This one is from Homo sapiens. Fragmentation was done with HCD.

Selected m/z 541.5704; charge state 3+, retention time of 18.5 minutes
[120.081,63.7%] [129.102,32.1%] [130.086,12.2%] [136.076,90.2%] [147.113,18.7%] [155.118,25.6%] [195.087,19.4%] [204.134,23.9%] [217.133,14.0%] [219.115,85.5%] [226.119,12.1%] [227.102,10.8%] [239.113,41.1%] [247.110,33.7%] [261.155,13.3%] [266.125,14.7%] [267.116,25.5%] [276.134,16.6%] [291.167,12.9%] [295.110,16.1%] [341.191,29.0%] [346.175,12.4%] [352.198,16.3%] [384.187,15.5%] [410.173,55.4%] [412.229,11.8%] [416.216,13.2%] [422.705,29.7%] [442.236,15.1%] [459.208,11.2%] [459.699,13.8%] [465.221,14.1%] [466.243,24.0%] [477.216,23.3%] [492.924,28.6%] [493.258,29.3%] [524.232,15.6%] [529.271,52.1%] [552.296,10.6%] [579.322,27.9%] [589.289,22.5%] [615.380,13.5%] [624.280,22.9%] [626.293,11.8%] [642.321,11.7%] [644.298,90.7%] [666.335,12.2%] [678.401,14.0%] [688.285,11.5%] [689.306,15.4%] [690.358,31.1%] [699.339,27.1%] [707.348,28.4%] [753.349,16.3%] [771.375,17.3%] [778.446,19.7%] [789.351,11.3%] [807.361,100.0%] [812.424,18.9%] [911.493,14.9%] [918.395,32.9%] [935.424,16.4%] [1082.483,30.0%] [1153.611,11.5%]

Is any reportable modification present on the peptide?
Yes, this peptide has oxidation on M1.

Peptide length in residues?
13 residues long.

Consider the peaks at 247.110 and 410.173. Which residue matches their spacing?
Measured gap 163.063 versus residue mass 163.063: a match to tyrosine (Y).

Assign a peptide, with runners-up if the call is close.
M[Oxidation]VYMFQYDSTHGK, 99%

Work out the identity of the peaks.
immonium F 120.081
y1-H2O 129.102
y1-NH3 130.086
immonium Y 136.076
y1 147.113
HG internal 195.087
y2 204.134
a2 219.115
TH internal 239.113
b2 247.110
YM-CO internal 267.116
FQ internal 276.134
YM internal 295.110
y3 341.191
b3-CH4SO 346.175
b3 410.173
y4 442.236
y8-H2O 2+ 459.208
y8-NH3 2+ 459.699
b4-CH4SO 477.216
y5 529.271
b5-CH4SO 624.280
y6-H2O 626.293
y6 644.298
b5 688.285
y7-H2O 789.351
y7 807.361
y8-NH3 918.395
y8 935.424
y9 1082.483